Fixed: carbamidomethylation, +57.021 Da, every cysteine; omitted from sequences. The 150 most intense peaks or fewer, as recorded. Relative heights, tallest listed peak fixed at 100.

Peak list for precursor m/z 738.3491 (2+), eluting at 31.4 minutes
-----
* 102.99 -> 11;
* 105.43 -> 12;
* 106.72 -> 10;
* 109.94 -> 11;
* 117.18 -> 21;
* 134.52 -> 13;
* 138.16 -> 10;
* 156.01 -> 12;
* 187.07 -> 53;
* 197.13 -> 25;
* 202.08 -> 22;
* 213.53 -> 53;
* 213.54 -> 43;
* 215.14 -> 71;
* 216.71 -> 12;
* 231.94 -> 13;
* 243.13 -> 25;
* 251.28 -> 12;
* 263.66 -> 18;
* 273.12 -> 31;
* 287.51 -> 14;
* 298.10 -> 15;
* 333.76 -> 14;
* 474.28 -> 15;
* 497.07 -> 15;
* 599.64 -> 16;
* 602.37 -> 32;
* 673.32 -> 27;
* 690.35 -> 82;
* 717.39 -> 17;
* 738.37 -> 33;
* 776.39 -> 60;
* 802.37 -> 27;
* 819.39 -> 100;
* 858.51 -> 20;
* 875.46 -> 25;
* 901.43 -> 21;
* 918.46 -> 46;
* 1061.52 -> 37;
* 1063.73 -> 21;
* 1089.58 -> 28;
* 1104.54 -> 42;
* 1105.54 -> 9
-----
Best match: ELEGEVESEQK[+43.0058]R
Conf.: 90%
Other contenders: none
Molecular formula: C59H98N18O26 | Theoretical neutral mass: 1474.6900 Da | Precursor error: -4.3 ppm | Taxon: Mus musculus | Order taken from the database: E1-L2, E3-E5, S8-E9, Q10-R12
Interpreted peaks: 215.14 a2, 243.13 b2, 474.28 y3, 673.32 y5-NH3, 690.35 y5, 802.37 y6-NH3, 819.39 y6, 901.43 y7-NH3, 918.46 y7

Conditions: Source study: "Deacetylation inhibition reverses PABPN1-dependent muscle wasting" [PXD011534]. The sample under study is from Mus musculus. Recorded for this sample: genotype: PABPN1 knockdown (shRNA); extract: acetyl-lysine peptide enrichment. Cleaved with trypsin. The mass spectrometer used for acquisition was Q Exactive.